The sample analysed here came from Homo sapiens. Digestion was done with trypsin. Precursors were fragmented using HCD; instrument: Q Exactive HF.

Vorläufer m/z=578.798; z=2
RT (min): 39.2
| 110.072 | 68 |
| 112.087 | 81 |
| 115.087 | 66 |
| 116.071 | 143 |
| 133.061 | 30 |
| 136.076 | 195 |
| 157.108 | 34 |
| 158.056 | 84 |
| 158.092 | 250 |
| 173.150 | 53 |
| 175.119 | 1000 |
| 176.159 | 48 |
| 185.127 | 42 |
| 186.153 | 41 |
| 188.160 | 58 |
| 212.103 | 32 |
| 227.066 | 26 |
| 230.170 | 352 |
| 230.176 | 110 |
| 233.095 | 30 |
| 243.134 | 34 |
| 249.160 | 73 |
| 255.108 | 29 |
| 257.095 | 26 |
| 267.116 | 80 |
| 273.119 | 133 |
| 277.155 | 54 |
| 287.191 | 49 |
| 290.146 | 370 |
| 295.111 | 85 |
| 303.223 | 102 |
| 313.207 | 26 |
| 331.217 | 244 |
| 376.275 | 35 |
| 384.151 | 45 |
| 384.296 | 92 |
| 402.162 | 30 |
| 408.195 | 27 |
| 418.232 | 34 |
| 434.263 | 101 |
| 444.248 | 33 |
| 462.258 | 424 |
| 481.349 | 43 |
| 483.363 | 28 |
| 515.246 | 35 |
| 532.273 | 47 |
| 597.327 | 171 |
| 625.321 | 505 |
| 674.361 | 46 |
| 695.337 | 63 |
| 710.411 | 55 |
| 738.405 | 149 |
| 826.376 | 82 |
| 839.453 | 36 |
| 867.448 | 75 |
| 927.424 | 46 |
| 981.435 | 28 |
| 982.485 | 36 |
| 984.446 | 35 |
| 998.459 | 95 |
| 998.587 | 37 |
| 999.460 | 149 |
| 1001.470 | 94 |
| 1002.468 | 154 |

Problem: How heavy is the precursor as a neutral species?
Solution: Using (m/z − 1.00728) × 2, the mass is 1155.581 Da.

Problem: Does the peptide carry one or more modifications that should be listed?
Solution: Yes (a TMT 6/10/11-plex tag on the N-terminus).

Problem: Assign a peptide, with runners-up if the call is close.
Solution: [TMT6plex]-TMYLEDR (confidence 99%)

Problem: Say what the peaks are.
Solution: 175.119 (y1); 625.321 (b3); 462.258 (b2); 290.146 (y2); 230.170 (whole tag); 158.092 (y1-NH3); 331.217 (b1); 136.076 (imm Y); 597.327 (a3); 738.405 (b4); 273.119 (y2-NH3); 303.223 (a1); 434.263 (a2); 295.111 (internal-MY); 826.376 (y6); 112.087 (imm R-NH3); 267.116 (internal-MY-CO); 867.448 (b5); 249.160 (internal-YL-CO); 695.337 (y5); 710.411 (a4); 277.155 (internal-YL); 532.273 (y4); 839.453 (a5); 515.246 (y4-NH3); 243.134 (internal-LE); 157.108 (y1-H2O); 444.248 (b2-H2O); 402.162 (y3-NH3); 408.195 (internal-MYL)

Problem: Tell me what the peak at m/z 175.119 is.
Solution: The annotation at m/z 175.119 is y1, which stands for the last residue (R), charge 1+.